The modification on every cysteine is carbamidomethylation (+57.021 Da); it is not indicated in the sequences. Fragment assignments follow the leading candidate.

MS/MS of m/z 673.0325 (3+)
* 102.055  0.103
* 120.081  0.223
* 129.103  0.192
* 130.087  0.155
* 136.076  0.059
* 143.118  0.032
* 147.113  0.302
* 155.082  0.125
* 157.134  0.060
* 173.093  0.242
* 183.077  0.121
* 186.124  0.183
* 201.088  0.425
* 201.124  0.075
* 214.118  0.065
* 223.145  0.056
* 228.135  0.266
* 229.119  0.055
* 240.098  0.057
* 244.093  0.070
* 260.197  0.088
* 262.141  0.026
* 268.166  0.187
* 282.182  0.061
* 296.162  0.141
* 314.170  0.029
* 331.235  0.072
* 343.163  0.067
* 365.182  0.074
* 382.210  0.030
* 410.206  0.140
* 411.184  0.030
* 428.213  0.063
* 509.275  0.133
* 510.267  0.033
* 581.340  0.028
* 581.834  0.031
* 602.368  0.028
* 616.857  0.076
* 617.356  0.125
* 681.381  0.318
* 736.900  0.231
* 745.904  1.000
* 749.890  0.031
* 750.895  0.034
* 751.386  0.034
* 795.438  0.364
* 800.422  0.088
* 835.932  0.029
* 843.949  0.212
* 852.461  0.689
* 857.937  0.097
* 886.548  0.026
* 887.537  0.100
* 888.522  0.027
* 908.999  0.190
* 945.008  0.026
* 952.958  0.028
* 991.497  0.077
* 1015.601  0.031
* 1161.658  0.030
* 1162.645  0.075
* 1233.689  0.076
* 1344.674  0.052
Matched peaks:
147.11,y1
260.20,y2
331.24,y3
602.37,y5
887.54,y8
1015.60,y9
1162.65,y10
581.83,y10++
1233.69,y11
617.36,y11++
681.38,y12++
745.90,y13++
795.44,y14++
852.46,y15++
909.00,y16++
201.09,b2
314.17,b3
428.21,b4
1344.67,b12
129.10,y1-H2O
130.09,y1-NH3
736.90,y13-H2O++
843.95,y15-NH3++
183.08,b2-H2O
296.16,b3-H2O
410.21,b4-H2O
411.18,b4-NH3
509.28,b5-H2O
102.06,a1
173.09,a2
186.12,internal-NV-CO
201.12,internal-VE-CO
214.12,internal-NV
228.14,internal-IN
229.12,internal-VE
343.16,internal-NVE
120.08,F immonium
Shortlist: {"EAINVEQAFQTIARN(+0.98)ALK": "95%"}
Precursor error: +5.8 ppm
Species: Homo sapiens
Measured neutral mass: 2016.076 Da
Residues whose order the peaks leave open: E1-A2, T11-I12, R14-N15

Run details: Sample from Homo sapiens. Proteins were proteolysed with trypsin. Tandem mass spectra were obtained by HCD.